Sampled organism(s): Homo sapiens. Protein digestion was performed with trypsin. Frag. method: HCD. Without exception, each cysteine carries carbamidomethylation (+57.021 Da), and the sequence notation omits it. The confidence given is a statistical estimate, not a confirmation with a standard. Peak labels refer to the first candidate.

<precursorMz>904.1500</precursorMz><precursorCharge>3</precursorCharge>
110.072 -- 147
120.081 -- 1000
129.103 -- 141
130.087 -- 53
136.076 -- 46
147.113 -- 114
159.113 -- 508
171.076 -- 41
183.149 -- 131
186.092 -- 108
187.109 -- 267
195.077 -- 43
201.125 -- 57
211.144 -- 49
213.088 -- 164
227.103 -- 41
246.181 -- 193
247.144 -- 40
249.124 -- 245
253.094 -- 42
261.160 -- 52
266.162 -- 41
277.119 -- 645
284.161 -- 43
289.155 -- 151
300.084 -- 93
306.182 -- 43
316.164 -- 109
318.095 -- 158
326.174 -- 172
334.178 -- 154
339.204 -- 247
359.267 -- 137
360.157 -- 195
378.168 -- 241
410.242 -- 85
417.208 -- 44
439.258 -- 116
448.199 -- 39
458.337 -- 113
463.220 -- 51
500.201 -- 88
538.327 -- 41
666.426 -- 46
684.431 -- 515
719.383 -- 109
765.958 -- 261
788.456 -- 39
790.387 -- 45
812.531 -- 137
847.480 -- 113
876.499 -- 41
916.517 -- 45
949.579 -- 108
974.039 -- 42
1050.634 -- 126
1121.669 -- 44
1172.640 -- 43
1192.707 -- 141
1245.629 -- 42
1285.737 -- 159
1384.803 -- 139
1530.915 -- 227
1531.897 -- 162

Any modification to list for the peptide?
Negative.

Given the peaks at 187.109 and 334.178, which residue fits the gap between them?
Observed difference: 147.069. Matching residue: phenylalanine (F). Residue mass: 147.068.

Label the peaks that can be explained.
147.113: y1+ +K
246.181: y2+ +V
359.267: y3+ +I
458.337: y4+ +V
684.431: y6+ +PE
812.531: y7+ +K
949.579: y8+ +H
1050.634: y9+ +T
1121.669: y10+ +A
1192.707: y11+ +A
1530.915: y14+ +PLQ
765.958: y14++
916.517: y17++ +SDV
974.039: y18++ +D
187.109: b2+ +SV
334.178: b3+ +F
463.220: b4+ +E
129.103: y1-H2O+
130.087: y1-NH3+
666.426: y6-H2O+
316.164: b3-H2O+
159.113: a2+
306.182: a3+
183.149: internal-PL-CO
201.125: internal-SL
211.144: internal-PL
227.103: internal-PE
247.144: internal-VF
249.124: internal-FE-CO
266.162: internal-HK
277.119: internal-FE
300.084: internal-DSD-H2O
318.095: internal-DSD
326.174: internal-PEV
339.204: internal-PLQ
360.157: internal-FET-H2O
378.168: internal-FET
410.242: internal-PLQA
439.258: internal-PEVI
538.327: internal-PEVIV
110.072: immonium H
120.081: immonium F

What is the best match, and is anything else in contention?
SVFETSLDSDVPLQAATHKPEVIVK 99%

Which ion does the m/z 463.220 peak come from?
That's b4+ at m/z 463.220, in other words the first 4 residues (SVFE), charge 1+.

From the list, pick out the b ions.
b2, b3 and b4.

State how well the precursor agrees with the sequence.
The expected m/z is 904.1481, making the error +2.1 ppm.